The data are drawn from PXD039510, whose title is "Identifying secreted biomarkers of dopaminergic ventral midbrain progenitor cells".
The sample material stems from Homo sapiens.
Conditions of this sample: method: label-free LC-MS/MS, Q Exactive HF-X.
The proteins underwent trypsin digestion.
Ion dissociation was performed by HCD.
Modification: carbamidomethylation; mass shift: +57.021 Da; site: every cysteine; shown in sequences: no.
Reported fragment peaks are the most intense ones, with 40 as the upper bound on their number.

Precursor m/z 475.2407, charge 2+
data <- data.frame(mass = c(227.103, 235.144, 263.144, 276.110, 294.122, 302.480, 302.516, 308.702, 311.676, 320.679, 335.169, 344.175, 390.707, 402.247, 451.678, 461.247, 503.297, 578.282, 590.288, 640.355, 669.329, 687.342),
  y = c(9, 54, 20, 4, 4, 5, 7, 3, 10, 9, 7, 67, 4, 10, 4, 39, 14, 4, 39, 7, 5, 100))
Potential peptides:
1. VYPESQAR	very likely, 90%
PTMs: none | Elemental formula: C41H64N12O14 | Monoisotopic mass: 948.4665 Da | Mass error: +0.4 ppm | Explained intensity: 75% | From protein: Follistatin-related protein 5 (FSTL5, Q8N475) | Residues: 345-352 | Taxon: Homo sapiens | Measured neutral mass: 948.467 Da | Order taken from the database: V1-Y2, S5-R8
Peak assignments: 227.103 [int(PE)]; 235.144 [a2]; 335.169 [y6-18^2]; 344.175 [y6^2]; 461.247 [y4]; 590.288 [y5]; 669.329 [y6-18]; 687.342 [y6]